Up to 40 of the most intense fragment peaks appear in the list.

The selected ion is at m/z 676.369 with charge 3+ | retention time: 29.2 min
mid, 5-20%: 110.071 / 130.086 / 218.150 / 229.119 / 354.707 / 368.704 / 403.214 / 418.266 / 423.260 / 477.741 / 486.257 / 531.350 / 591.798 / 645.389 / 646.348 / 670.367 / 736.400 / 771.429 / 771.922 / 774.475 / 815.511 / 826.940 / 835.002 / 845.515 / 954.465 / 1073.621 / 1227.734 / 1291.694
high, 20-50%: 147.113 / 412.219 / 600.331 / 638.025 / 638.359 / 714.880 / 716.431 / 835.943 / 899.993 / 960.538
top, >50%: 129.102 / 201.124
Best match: DIKELHSMLDADKLSLAK 99%
PTMs: none
Molecular formula: C88H151N23O29S
Theoretical neutral mass: 2026.0769 Da
Matched intensity: 89%
Bonds covered: 15 of 17
Protein: Methyl-accepting chemotaxis protein (MMP0413, Q6M058)
Species: Methanococcus maripaludis
Precursor neutral mass: 2026.085 Da
Order taken from the database: D12-K13, S15-L16
Peak identities:
147.113: y(1)
218.150: y(2)
418.266: y(4)
531.350: y(5)
774.475: y(7)
845.515: y(8)
423.260: y(8)^2
960.538: y(9)
1073.621: y(10)
1291.694: y(12)
646.348: y(12)^2
714.880: y(13)^2
771.429: y(14)^2
835.943: y(15)^2
899.993: y(16)^2
600.331: y(16)^3
638.025: y(17)^3
229.119: b(2)
486.257: b(4)
736.400: b(6)
368.704: b(6)^2
412.219: b(7)^2
954.465: b(8)
477.741: b(8)^2
591.798: b(10)^2
129.102: y(1)-H2O
130.086: y(1)-NH3
826.940: y(15)-H2O^2
403.214: b(7)-H2O^2
201.124: a(2)
670.367: p-H2O^3
110.071: Imm-H
638.359: y(17)^3+i

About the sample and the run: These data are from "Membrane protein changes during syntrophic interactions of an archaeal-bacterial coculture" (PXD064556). Organisms in this study: Nitratidesulfovibrio vulgaris str. Hildenborough and Methanococcus maripaludis S2. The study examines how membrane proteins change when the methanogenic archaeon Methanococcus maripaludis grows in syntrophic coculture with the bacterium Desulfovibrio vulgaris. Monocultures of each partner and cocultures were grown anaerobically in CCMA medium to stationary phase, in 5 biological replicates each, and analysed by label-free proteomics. Conditions of this sample: treatment: monoculture; material: whole cells; medium: CCMA medium, anaerobic, 37 °C; time: stationary phase. Peptides were generated by digestion with trypsin. The measurements used Orbitrap Exploris 480 as the mass spectrometer and HCD for fragmentation.